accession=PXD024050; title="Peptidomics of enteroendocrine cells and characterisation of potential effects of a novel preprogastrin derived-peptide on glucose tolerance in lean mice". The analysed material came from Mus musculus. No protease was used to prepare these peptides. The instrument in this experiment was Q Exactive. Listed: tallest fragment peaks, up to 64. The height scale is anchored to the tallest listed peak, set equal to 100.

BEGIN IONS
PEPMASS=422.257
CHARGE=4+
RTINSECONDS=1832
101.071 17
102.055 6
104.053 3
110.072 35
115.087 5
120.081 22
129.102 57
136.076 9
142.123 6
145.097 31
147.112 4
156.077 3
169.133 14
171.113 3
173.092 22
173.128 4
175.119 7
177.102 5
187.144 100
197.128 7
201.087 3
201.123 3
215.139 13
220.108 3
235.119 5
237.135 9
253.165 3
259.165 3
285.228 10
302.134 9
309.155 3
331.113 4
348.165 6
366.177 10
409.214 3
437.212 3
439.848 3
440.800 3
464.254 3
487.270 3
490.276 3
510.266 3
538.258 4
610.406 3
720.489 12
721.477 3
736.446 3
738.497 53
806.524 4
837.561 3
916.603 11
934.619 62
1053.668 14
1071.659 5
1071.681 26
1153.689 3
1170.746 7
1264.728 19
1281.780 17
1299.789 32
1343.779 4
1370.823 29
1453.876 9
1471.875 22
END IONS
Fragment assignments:
- a2+, 187.144
- y8+, 934.619
- y1-H2O+, 129.102
- y6+, 738.497
- imm H, 110.072
- y11+, 1299.789
- int TA-CO, 145.097
- y12+, 1370.823
- y9+, 1071.681
- int TA, 173.092
- y13+, 1471.875
- y11-H2O+, 1281.780
- b2+, 215.139
- int EVH, 366.177
- int VH, 237.135
- int TAE, 302.134
- y13-H2O+, 1453.876
- b2-H2O+, 197.128
- y10+, 1170.746
- imm E, 102.055
- int EVH-H2O, 348.165
- int HP, 235.119
- y1+, 147.112
- y7+, 837.561
- int AEVH, 437.212
- int AE, 201.087
- y6-NH3+, 721.477
- y13++, 736.446
Putative peptide: TITAEVHPVPLRKPK
Assignment confidence: 0.99
Could also be: none found
PTMs: none
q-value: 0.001
From protein: Harmonin (Ush1c, Q9ES64)
Organism: Mus musculus